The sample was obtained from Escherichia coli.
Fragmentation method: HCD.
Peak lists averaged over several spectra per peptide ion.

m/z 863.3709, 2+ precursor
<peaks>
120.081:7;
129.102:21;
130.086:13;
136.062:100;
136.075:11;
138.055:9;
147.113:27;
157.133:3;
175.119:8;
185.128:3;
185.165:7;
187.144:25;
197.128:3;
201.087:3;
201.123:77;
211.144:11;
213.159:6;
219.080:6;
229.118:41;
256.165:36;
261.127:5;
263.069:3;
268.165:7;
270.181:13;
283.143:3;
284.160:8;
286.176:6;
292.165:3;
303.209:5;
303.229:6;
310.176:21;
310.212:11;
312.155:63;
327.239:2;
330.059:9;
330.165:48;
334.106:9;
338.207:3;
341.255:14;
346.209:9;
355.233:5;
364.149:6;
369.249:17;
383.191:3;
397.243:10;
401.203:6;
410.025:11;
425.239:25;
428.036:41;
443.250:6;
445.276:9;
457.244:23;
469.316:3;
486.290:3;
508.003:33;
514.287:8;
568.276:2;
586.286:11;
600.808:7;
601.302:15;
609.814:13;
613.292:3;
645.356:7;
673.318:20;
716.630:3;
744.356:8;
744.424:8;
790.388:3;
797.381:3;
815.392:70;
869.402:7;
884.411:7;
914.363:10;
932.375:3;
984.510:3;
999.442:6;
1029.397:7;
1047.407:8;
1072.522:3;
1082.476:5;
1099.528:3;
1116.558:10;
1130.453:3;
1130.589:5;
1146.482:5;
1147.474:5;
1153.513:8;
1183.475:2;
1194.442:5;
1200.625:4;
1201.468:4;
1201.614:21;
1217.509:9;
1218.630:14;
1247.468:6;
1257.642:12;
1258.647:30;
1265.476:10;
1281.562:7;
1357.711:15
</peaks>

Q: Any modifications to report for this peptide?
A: Yes (oxidation on M6 and dioxidation on C8).

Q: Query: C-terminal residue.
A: Lysine [K].

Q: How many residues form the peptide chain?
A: Residue count: 15.

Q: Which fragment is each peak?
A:
147.11  y1
310.18  y2
457.24  y3
586.29  y4
673.32  y5
744.36  y6
815.39  y7
229.12  b2
330.17  b3
443.25  b4
514.29  b5
129.10  y1-H2O
130.09  y1-NH3
292.17  y2-H2O
568.28  y4-H2O
797.38  y7-H2O
932.38  y8-H2O
1047.41  y9-H2O
1194.44  y10-H2O
1265.48  y11-H2O
312.16  b3-H2O
425.24  b4-H2O
201.12  a2
486.29  a5
268.17  TLA-H2O internal
286.18  TLA internal
334.11  AM(+15.99)D internal
364.15  SEF internal
120.08  F immonium
136.08  Y immonium

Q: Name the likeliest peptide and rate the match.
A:
1) DITLAM(+15.99)DC(+31.99)AASEFYK: confident, 99%

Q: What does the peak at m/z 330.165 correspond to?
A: At m/z 330.165: b3, corresponding to the first 3 residues (DIT), charge 1+.

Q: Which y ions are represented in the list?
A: y1, y2, y3, y4, y5, y6 and y7.

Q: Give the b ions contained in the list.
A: b2, b3, b4 and b5.

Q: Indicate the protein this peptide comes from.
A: Enolase (eno, P0A6P9), residues 240 to 254.